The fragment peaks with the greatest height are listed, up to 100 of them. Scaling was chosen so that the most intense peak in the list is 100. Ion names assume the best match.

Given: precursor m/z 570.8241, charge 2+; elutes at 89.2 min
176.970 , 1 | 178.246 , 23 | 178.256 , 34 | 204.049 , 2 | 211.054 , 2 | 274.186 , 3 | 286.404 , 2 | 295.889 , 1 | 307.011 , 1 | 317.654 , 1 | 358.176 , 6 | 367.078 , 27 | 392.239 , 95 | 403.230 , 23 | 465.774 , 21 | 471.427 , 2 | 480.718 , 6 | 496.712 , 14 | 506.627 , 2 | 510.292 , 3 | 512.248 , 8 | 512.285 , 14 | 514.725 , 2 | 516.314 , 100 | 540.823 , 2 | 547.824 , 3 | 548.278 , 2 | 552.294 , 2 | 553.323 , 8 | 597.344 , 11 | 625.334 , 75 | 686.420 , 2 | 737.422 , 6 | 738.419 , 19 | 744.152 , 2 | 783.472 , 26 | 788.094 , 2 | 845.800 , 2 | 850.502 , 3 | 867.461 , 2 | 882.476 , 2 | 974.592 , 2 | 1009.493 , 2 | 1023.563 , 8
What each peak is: 274.186 is y2 | 403.230 is y3 | 516.314 is y4 | 686.420 is y6 | 783.472 is y7 | 392.239 is y7++ | 465.774 is y8++ | 358.176 is b3 | 512.248 is b5 | 625.334 is b6 | 738.419 is b7 | 867.461 is b8 | 1023.563 is b9 | 512.285 is b9++ | 597.344 is a6 | 510.292 is internal PGLLE
Proposed peptides: {"(-17.03)-QVFPGLLERV": 0.99}
Mass error: -0.2 ppm
Matched intensity: 73%
Bond coverage: 8 of 9
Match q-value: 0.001
Species: Homo sapiens
Measured neutral mass: 1139.634 Da
Order not fixed by the main ion series: Q1-V2

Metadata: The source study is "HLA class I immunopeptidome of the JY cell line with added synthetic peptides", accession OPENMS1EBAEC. The sample analysed here came from Homo sapiens. Sample details: strain: JY cell line. No protease was added before measurement. The technique used to fragment the peptides was CID.